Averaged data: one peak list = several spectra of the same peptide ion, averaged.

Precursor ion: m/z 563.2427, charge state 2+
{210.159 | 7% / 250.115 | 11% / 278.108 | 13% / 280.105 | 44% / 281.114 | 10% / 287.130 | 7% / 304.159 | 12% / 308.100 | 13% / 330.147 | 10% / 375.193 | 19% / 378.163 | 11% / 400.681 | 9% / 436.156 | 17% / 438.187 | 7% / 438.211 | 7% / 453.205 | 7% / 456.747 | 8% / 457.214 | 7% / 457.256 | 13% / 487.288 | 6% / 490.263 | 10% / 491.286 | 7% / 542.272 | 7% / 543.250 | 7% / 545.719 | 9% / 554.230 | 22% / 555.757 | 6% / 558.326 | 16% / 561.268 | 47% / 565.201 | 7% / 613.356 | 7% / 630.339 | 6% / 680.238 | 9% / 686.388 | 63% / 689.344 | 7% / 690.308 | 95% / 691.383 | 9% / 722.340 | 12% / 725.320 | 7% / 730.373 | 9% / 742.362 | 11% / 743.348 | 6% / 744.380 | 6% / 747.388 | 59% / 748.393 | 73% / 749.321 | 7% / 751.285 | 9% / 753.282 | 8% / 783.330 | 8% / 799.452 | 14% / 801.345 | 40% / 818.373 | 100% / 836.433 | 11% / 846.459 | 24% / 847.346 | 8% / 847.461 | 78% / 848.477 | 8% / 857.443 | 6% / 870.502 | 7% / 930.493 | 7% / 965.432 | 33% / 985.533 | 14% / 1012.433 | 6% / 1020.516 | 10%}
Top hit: C[Carbamidomethyl]FQEWAER 0.99
Theoretical neutral mass: 1124.4709 Da
Cleavages seen: 6 of 7
Residues the ladder does not order: E7-R8
Marked peaks:
{210.159 | 7% (?) / 250.115 | 11% (?) / 278.108 | 13% (?) / 280.105 | 44% (a2) / 281.114 | 10% (a2 isotope) / 287.130 | 7% (y2-NH3) / 304.159 | 12% (y2) / 308.100 | 13% (b2) / 330.147 | 10% (?) / 375.193 | 19% (y3) / 378.163 | 11% (?) / 400.681 | 9% (y6-H2O++) / 436.156 | 17% (b3) / 438.187 | 7% (?) / 438.211 | 7% (?) / 453.205 | 7% (?) / 456.747 | 8% (?) / 457.214 | 7% (?) / 457.256 | 13% (?) / 487.288 | 6% (?) / 490.263 | 10% (?) / 491.286 | 7% (?) / 542.272 | 7% (?) / 543.250 | 7% (y4-H2O) / 545.719 | 9% (?) / 554.230 | 22% (parent-H2O++) / 555.757 | 6% (?) / 558.326 | 16% (?) / 561.268 | 47% (y4) / 565.201 | 7% (b4) / 613.356 | 7% (?) / 630.339 | 6% (?) / 680.238 | 9% (?) / 686.388 | 63% (?) / 689.344 | 7% (?) / 690.308 | 95% (y5) / 691.383 | 9% (?) / 722.340 | 12% (?) / 725.320 | 7% (?) / 730.373 | 9% (?) / 742.362 | 11% (?) / 743.348 | 6% (?) / 744.380 | 6% (?) / 747.388 | 59% (?) / 748.393 | 73% (?) / 749.321 | 7% (?) / 751.285 | 9% (b5) / 753.282 | 8% (?) / 783.330 | 8% (?) / 799.452 | 14% (?) / 801.345 | 40% (y6-NH3) / 818.373 | 100% (y6) / 836.433 | 11% (?) / 846.459 | 24% (?) / 847.346 | 8% (?) / 847.461 | 78% (?) / 848.477 | 8% (?) / 857.443 | 6% (?) / 870.502 | 7% (?) / 930.493 | 7% (?) / 965.432 | 33% (y7) / 985.533 | 14% (?) / 1012.433 | 6% (?) / 1020.516 | 10% (?)}

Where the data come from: The sample derives from Zea mays. Fragmentation mode: CID.